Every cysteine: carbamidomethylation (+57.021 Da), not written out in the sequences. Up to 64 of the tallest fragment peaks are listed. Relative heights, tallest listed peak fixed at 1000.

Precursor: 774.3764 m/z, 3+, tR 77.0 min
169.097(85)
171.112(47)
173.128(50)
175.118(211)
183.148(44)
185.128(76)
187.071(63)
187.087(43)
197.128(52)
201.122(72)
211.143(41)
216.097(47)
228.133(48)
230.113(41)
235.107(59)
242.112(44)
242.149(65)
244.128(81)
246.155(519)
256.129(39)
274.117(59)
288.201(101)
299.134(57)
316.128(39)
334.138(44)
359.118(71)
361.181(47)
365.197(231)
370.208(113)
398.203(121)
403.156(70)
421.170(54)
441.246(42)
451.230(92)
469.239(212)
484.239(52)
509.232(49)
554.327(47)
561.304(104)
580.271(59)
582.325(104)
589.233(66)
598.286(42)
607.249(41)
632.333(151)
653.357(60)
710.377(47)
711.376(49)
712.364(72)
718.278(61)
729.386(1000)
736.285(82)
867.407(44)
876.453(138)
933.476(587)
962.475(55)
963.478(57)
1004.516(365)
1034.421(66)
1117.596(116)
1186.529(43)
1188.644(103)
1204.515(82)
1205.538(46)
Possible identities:
* ADFSWEPGSGVAIAGFPASLDAR, probability 99%
Theoretical neutral mass: 2320.1124 Da
Error: -2.2 ppm
Share of listed intensity explained: 79%
Cleavages seen: 16 of 22
Protein's organism: Phaeodactylum tricornutum
Precursor neutral mass: 2320.107 Da
Stretches of unproven order: A1-D2, P7-G10, A18-L20
Peak assignments:
internal PA 169.097
internal VA 171.112
internal SL-CO 173.128
y1 175.118
internal AI 185.128
b2 187.071
internal SL 201.122
internal GVA 228.133
internal FS 235.107
internal PGS 242.112
internal IAG 242.149
internal SGV 244.128
y2 246.155
internal PAS 256.129
internal SW 274.117
internal PGSG 299.134
b3-H2O 316.128
b3 334.138
y3 361.181
y7 2+ 365.197
internal PGSGV 398.203
b4-H2O 403.156
b4 421.170
internal PGSGVA 469.239
internal PASLD 484.239
b5-H2O 589.233
b5 607.249
y6 632.333
y7-H2O 711.376
y7-NH3 712.364
b6-H2O 718.278
y7 729.386
b6 736.285
y8 876.453
y9 933.476
y10 1004.516
b10 1034.421
y11 1117.596
y12 1188.644
b12 1204.515

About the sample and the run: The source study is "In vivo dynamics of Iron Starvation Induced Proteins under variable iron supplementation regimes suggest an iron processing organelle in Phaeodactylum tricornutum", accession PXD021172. The material is from Phaeodactylum tricornutum. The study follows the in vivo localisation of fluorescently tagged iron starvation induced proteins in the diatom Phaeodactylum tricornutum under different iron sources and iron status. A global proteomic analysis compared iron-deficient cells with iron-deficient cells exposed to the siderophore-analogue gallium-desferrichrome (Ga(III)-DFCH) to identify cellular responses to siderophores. Conditions of this sample: material: cells. Peptides were generated by digestion with trypsin. Instrument: Q Exactive Plus.